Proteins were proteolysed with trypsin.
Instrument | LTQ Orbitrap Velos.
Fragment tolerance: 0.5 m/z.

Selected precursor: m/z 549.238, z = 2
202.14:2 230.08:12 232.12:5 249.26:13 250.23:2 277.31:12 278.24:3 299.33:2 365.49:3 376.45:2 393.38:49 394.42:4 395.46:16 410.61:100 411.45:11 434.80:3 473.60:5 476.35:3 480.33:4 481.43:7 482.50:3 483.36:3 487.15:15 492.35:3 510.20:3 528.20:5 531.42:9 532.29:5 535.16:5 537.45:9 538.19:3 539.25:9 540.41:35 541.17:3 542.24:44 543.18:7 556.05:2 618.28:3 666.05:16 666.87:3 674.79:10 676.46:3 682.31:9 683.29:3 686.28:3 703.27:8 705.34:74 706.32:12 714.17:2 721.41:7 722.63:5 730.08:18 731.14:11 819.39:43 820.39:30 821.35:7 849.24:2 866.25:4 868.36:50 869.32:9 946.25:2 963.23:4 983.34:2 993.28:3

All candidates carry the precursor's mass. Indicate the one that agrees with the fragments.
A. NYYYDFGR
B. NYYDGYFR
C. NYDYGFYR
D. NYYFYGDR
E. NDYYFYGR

E
Totals of matched b and y ions: 7 for A, 7 for B, 9 for C, 6 for D and 13 for E.

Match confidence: 99%
Peak assignments: y5+ = 705.34, y6+ = 868.36, y4+ = 542.24, prec-H2O++ = 540.41, y5+ M+1 = 706.32, b2+ = 230.08, y6+ M+1 = 869.32, b4-NH3+ = 539.25, b5+ = 703.27, y4+ M+1 = 543.18, y2+ = 232.12, a4+ = 528.20, b6+ = 866.25, b4-H2O+ = 538.19, b5-NH3+ = 686.28, y7++ = 492.35, y6++ = 434.80, a2+ = 202.14, b6-NH3+ = 849.24, y7+ = 983.34